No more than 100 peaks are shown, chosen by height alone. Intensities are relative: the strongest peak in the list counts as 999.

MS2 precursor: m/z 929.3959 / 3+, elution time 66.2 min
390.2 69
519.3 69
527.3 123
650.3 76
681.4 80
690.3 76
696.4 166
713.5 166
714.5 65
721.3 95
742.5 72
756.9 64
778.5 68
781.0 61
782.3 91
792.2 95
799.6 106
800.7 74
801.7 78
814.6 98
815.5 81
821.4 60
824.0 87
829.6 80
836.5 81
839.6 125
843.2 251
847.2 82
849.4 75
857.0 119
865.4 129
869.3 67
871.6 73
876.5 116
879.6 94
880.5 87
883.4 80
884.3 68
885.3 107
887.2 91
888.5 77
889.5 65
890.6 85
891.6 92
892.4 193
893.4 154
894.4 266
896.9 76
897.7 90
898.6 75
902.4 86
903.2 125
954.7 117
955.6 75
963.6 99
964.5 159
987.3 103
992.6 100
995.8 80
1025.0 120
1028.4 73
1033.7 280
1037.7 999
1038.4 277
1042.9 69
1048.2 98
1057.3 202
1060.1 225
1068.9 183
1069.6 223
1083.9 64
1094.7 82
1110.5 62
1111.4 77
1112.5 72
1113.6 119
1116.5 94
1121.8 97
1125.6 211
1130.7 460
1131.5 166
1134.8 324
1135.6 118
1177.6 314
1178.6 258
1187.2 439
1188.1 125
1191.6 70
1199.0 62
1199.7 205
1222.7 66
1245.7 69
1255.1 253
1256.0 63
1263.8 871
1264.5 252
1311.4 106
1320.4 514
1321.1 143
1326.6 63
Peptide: DNLALWTEDAHPEGQDDGTAMEELE
Posterior probability: 99%
Precursor error: -0.1 ppm; Cleavages seen: 15 of 24; Taxon: Trypanosoma cruzi; Precursor neutral mass: 2785.166 Da; Order not shown by the fragments: D1-L3, E8-A10, H11-Q15, G18-T19
Explained peaks: y3 390.2 | y4 519.3 | y5 650.3 | y6 721.3 | y15^2+ 829.6 | y19^2+ 1037.7 | y20^2+ 1130.7 | y21^2+ 1187.2 | y22^2+ 1222.7 | b5 527.3 | b6 713.5 | b7 814.6 | b15^2+ 839.6 | b16^2+ 896.9 | b17^2+ 954.7 | b19^2+ 1033.7 | b20^2+ 1068.9 | b21^2+ 1134.8 | b22^2+ 1199.0 | b23^2+ 1263.8 | b24^2+ 1320.4 | b10-H2O 1111.4 | b20-H2O^2+ 1060.1 | b21-H2O^2+ 1125.6 | b6 isotope 714.5

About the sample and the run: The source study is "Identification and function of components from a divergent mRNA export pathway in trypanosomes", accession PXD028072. Sample origin: Trypanosoma cruzi Dm28c. Sample details: strain: Dm28c; genotype: wild type. The digestion used trypsin. MS used: LTQ Orbitrap XL ETD. Fragment tolerance: 0.5 m/z.